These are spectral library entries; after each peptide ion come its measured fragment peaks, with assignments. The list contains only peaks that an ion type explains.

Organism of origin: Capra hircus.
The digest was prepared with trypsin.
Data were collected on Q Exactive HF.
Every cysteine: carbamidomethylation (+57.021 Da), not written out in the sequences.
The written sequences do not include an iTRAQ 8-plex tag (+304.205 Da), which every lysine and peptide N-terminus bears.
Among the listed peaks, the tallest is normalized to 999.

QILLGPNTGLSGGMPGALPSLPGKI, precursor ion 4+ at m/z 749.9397
718.47:999 y4
226.12:634 internal-PGA
659.44:591 b3
772.52:582 b4
546.35:457 b2
433.27:443 b1
829.54:416 b5
155.08:376 internal-GP
1015.64:375 y7
167.08:269 internal-PS-H2O
359.74:264 y4++
311.21:191 y3++
185.09:179 internal-PS
621.42:171 y3
339.20:140 internal-PGAL
1198.71:129 b9
280.16:129 internal-LPS-H2O
305.21:115 tag ion
157.10:90 internal-PS-CO
587.38:87 internal-PGK
104.05:85 immonium M
212.10:85 internal-PN
518.36:82 a2
1040.65:80 b7
564.40:77 y2
202.08:75 internal-SGG
127.09:74 internal-GP-CO
631.44:66 a3
508.33:59 y7++
298.18:59 internal-LPS
918.59:51 y6
884.55:43 internal-PSLPGK
523.28:38 internal-PGALPS
744.52:35 a4
1141.68:35 b8
313.15:34 internal-PNT
1512.87:31 b13
405.27:28 a1
997.62:25 y7-H2O
1181.67:25 b9-NH3
1311.77:24 b10
677.42:24 y11++
436.25:24 internal-PGALP
Confidence: 99%

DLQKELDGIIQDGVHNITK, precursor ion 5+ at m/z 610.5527
420.24:999 b1
110.07:642 immonium H
754.43:530 b8++
547.34:524 b4++
552.36:453 y2
451.31:423 y1
725.92:365 b7++
458.78:333 y5++
533.32:297 b2
101.07:291 immonium Q
714.91:285 y10++
102.06:269 immonium E
665.45:255 y3
649.85:249 y9-NH3++
779.49:247 y4
661.38:234 b3
594.33:199 y8++
810.97:192 b9++
528.30:161 y7-NH3++
649.36:143 y9-H2O++
286.14:141 internal-LDG
916.54:124 y5
252.11:124 internal-HN
536.82:119 y7++
562.35:86 internal-KE
505.32:84 a2
790.45:79 internal-KELD
229.12:77 internal-LD
745.43:74 b8-H2O++
Confidence: 99%

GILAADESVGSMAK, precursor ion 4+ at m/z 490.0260
475.31:999 b2
362.23:821 b1
451.31:606 y1
588.40:524 b3
104.05:474 immonium M
522.35:402 y2
447.32:322 a2
659.44:265 b4
314.10:171 internal-DES-H2O
143.08:167 internal-AA
845.50:146 b6
102.06:143 immonium E
245.08:137 internal-DE
797.46:126 y5
730.48:118 b5
217.08:118 internal-ES
305.21:110 tag ion
187.07:107 internal-AD
159.11:95 internal-SV-CO
1043.56:94 b8-H2O
258.11:73 internal-AAD
185.13:68 internal-LA
157.13:65 internal-LA-CO
129.10:63 internal-VG-CO
332.11:62 internal-DES
199.07:58 internal-ES-H2O
159.08:54 internal-AD-CO
1061.57:52 b8
187.11:50 internal-SV
653.39:50 y3
403.15:49 internal-ADES
226.12:41 internal-SVG-H2O
779.44:39 y5-H2O
157.10:37 internal-VG
244.13:36 internal-SVG
316.11:34 internal-ADE
145.06:34 internal-GS
560.41:33 a3
974.56:26 b7
387.15:25 internal-AADE
226.16:25 y1++
Confidence: 99%

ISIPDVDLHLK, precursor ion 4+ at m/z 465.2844
487.31:999 b2-H2O
110.07:946 immonium H
451.32:717 y1
505.32:693 b2
213.09:647 internal-PD
418.29:634 b1
564.40:604 y2
351.23:461 y3++
701.45:278 y3
305.21:255 tag ion
251.15:252 internal-LH
173.13:180 internal-SI-CO
185.09:156 internal-PD-CO
390.30:131 a1
215.10:120 internal-DV
572.33:95 y7++
477.33:78 a2
479.26:60 internal-DLHL
407.77:55 y4++
590.41:55 a3
201.12:53 internal-SI
620.86:47 y8++
814.54:44 y4
Confidence: 99%

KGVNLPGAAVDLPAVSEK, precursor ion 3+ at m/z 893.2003
504.32:999 b4++
560.87:806 b5++
934.55:517 y6
673.42:506 b8++
637.90:441 b7++
667.39:406 y3
815.99:378 b11++
451.32:339 y1
708.94:339 b9++
1007.64:287 b4
511.25:283 internal-PGAAVD
169.10:278 internal-PA
1120.73:272 b5
297.16:196 internal-PGAA
737.51:190 b1
226.12:184 internal-PGA
433.30:165 y1-H2O
447.30:165 b3++
766.46:160 y4
305.21:149 tag ion
1092.73:144 a5
397.77:143 b2++
837.50:125 y5
580.36:121 y2
369.26:112 b1++
268.17:82 internal-LPG
155.08:77 internal-PG
609.40:77 b6++
1047.63:60 y7
794.53:60 b2
467.78:60 y6++
758.48:59 b10++
1630.97:48 b11
286.14:41 internal-AVD
807.47:40 b11-NH3++
664.91:39 b8-NH3++
1261.73:35 y9
Confidence: 99%

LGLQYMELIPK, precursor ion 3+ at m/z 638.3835
548.37:999 y2
716.46:793 b4
451.31:648 y1
136.08:607 immonium Y
879.52:501 b5
588.39:363 b3
1139.60:351 b7
475.32:329 b2
1010.56:316 b6
104.05:308 immonium M
418.30:304 b1
274.69:302 y2++
305.21:165 tag ion
102.06:119 immonium E
560.41:111 a3
101.07:90 immonium Q
Confidence: 99%